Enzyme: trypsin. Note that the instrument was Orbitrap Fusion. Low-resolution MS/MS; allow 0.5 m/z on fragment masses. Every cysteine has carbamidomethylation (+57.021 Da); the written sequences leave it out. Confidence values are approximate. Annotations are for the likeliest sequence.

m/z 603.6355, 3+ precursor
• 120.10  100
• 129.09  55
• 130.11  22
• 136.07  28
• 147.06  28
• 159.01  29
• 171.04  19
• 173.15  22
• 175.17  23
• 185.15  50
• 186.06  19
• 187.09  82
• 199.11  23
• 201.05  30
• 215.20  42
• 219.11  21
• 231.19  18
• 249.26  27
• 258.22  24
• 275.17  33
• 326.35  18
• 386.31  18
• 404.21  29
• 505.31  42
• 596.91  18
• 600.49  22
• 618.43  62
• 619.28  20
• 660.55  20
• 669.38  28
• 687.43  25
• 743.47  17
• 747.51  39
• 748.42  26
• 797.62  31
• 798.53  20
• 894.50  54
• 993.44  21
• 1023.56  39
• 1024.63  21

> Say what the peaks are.
120.10 imm F, 129.09 y1-H2O, 147.06 y1, 187.09 a2, 215.20 b2, 258.22 a3 or y3-NH3, 275.17 y3, 386.31 y4-H2O, 404.21 y4, 505.31 y5, 618.43 y6, 619.28 y6 M+1, 660.55 y12-H2O 2+, 669.38 y12 2+ or b7-H2O, 687.43 b7, 747.51 y7, 894.50 y8, 1023.56 y9, 1024.63 y9 M+1

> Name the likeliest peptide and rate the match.
  TLAEGQSVEFEITEGAK	confident

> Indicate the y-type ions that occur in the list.
y1, y3, y4, y5, y6, y7, y8 and y9.

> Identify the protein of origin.
Cold shock-like protein CspE (cspE, P63237), residues 43 to 59.

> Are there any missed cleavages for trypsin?
No site was missed.